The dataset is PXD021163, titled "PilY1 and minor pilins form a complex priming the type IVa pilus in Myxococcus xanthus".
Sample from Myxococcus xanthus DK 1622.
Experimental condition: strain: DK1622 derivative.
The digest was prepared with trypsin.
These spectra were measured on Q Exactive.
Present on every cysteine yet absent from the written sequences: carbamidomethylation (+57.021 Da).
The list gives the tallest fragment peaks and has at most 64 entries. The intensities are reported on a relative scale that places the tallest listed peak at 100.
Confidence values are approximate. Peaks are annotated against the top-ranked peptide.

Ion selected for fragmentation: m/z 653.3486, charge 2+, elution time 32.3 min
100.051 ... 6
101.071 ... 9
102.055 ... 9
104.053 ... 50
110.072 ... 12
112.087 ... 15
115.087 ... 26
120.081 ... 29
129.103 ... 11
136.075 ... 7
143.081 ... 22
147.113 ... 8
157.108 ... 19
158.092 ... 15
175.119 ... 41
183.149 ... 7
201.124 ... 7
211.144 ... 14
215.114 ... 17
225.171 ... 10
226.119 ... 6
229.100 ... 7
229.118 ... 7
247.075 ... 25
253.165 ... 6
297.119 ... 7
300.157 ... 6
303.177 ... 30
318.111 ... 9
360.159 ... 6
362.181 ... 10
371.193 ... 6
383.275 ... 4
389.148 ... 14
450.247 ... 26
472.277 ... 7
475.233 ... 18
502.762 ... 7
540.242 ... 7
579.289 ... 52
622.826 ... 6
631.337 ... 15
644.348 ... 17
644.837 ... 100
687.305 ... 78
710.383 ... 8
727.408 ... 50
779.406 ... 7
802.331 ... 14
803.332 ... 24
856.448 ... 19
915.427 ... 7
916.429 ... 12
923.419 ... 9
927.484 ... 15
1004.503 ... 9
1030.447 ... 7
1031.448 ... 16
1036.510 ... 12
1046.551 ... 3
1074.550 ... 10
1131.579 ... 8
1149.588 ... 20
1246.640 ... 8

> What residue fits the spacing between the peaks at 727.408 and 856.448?
Delta = 129.040; match: glutamate (E) (residue mass 129.043).

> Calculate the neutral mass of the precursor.
First m/z − 1.00728, then × 2: 1304.683 Da.

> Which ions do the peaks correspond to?
101.07 → imm Q
102.06 → imm E
112.09 → imm R-17
120.08 → imm F
157.11 → y1-18
158.09 → y1-17
175.12 → y1
215.11 → y2-17
253.17 → b2-17
362.18 → y3-17
383.28 → b3
450.25 → y4
579.29 → y5
644.35 → precursor-18^2+
644.84 → precursor-17^2+
710.38 → b6-17
727.41 → b6
856.45 → b7
923.42 → y8
927.48 → b8
1036.51 → y9
1074.55 → b9
1131.58 → b10
1149.59 → y10

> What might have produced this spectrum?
{"RLITQDEAFGR": "very high, 99%"}
Probable co-eluting peptide: AAMDLDPDGDGAR, 2+, precursor 652.28. Ions: b2 143.08, y3 303.18, b4 389.15, y7 687.31, y8 802.33, y10 1030.45